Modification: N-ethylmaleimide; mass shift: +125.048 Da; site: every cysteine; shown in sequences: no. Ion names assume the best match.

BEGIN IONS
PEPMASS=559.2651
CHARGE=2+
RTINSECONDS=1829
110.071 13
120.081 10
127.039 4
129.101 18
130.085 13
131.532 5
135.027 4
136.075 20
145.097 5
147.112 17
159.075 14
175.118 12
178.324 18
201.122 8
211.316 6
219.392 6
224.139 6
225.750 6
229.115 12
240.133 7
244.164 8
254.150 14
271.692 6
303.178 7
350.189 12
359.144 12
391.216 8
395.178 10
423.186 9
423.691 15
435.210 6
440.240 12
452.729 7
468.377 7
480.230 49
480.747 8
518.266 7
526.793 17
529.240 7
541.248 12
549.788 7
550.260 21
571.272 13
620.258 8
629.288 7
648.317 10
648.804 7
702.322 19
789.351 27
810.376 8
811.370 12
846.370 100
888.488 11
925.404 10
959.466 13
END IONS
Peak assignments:
175.118,y1 +R
303.178,y2 +Q
440.240,y3 +H
571.272,y4 +M
702.322,y5 +M
789.351,y6 +S
395.178,y6²⁺
846.370,y7 +G
423.691,y7²⁺
959.466,y8 +L
480.230,y8²⁺
159.075,b2 +GT
254.150,b3-H2O
529.240,b6-H2O
925.404,b9-H2O
244.164,a3
550.260,p-H2O²⁺
110.071,immonium H
Possible sequences:
#1 GTLGSMMHQR, probability 0.99
Modifications: none
Chemical formula: C44H76N16O14S2
Calculated monoisotopic mass: 1116.5168 Da
Explained intensity: 51%
Bond coverage: 8 of 9
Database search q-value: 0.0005
Measured neutral mass: 1116.516 Da
Peptide ends: one end was not made by the enzyme

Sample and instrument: Organisms in this study: Yarrowia lipolytica and Rhodotorula toruloides. Recorded for this sample: strain: IFO0880; material: cells; method: label-free data-dependent acquisition, Orbitrap Fusion Lumos. Protease used: trypsin. Ions fragmented via HCD.